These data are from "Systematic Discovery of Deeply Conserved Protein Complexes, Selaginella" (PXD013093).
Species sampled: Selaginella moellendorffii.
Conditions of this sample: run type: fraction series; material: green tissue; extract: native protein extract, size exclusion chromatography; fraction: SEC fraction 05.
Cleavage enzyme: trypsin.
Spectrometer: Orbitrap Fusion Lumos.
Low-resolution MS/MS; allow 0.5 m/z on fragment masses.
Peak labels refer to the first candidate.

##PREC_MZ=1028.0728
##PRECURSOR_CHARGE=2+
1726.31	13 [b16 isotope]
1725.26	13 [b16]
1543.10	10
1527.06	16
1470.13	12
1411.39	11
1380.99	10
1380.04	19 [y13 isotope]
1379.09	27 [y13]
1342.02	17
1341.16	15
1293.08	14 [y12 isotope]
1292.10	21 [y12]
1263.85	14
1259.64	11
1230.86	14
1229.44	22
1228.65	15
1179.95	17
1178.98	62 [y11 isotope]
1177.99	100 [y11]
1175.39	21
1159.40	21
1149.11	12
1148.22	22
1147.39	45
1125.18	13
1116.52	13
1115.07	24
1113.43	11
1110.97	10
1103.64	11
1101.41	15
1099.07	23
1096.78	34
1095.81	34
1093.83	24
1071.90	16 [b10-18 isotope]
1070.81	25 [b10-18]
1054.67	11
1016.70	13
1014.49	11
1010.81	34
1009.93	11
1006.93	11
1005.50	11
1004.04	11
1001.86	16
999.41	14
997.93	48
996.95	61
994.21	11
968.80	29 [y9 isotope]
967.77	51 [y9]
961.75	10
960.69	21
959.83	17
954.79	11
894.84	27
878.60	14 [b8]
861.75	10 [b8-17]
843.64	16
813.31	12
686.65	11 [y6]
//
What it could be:
  LTIDAYSNPIPAILEIPSK - high
Mods: none; Molecular formula: C95H155N21O29; Explained intensity: 32%; Bonds covered: 6 of 18; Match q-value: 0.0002